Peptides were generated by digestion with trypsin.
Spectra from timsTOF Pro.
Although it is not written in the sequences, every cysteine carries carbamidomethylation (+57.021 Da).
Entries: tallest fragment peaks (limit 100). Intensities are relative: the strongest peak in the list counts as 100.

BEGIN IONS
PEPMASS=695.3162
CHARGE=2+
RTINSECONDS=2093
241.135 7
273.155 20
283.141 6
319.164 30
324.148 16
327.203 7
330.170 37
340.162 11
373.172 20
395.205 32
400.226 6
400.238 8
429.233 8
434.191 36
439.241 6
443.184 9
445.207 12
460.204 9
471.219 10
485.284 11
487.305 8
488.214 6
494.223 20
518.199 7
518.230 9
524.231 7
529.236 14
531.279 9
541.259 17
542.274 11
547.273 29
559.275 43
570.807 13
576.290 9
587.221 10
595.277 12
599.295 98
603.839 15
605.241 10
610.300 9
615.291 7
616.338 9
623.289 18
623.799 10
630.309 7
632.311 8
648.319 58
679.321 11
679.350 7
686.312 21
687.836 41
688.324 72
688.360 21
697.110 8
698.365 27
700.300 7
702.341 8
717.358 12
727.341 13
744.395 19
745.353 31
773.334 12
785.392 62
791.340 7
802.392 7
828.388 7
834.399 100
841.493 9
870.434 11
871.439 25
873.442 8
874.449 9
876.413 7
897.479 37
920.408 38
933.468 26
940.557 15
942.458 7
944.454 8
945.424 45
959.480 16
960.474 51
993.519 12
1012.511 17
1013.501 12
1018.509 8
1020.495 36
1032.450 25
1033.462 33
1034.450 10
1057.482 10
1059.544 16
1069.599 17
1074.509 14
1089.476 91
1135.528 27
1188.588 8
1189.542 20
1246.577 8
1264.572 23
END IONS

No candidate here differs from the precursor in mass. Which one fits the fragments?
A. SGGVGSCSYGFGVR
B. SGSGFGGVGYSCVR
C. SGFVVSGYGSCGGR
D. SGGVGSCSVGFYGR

Answer: D

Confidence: 0.99
Assignments: 283.141 [b4-H2O], 340.162 [b5-H2O], 395.205 [y3], 445.207 [b6], 542.274 [y4], 587.221 [b7-H2O], 599.295 [y5], 605.241 [b7], 623.289 [y12^2], 686.312 [precursor-H2O^2], 698.365 [y6], 773.334 [b9-H2O], 785.392 [y7], 791.340 [b9], 945.424 [y8], 1032.450 [y9], 1089.476 [y10]
Likely interfering peptide: SLEVSEQEAIQR (2+), giving 330.170 [b3], 429.233 [b4], 873.442 [y7], 960.474 [y8], 1059.544 [y9], 1188.588 [y10]